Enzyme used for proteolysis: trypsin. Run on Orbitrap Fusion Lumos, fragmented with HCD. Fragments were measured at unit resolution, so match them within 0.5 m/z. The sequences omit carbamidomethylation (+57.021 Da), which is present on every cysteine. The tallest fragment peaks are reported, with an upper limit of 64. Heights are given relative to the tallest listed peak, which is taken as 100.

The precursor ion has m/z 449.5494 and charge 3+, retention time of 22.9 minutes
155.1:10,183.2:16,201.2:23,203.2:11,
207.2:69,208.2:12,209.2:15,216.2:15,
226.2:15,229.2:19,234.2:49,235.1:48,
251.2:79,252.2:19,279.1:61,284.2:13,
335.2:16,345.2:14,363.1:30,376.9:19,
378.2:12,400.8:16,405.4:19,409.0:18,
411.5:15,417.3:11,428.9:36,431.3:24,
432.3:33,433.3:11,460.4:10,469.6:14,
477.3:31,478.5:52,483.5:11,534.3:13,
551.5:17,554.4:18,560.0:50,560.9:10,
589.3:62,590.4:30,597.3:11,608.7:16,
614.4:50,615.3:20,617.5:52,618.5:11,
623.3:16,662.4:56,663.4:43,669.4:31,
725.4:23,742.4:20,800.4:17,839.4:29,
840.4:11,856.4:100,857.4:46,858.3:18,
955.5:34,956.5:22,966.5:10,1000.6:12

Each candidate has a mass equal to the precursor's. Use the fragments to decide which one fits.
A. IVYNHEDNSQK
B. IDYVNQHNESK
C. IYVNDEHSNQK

Answer: B

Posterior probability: 99%
Annotated peaks: y_2 234.2; y_3 363.1; y_4 477.3; y_5 614.4; y_6 742.4; y_7 856.4; y_7^2 428.9; y_8 955.5; y_8^2 478.5; y_9^2 560.0; y_10^2 617.5; b_2 229.2; y_2-H2O 216.2; y_3-H2O 345.2; y_7-NH3 839.4; a_2 201.2; y_5 iso1 615.3; y_7-NH3 iso1 840.4; y_7 iso1 857.4; y_8 iso1 956.5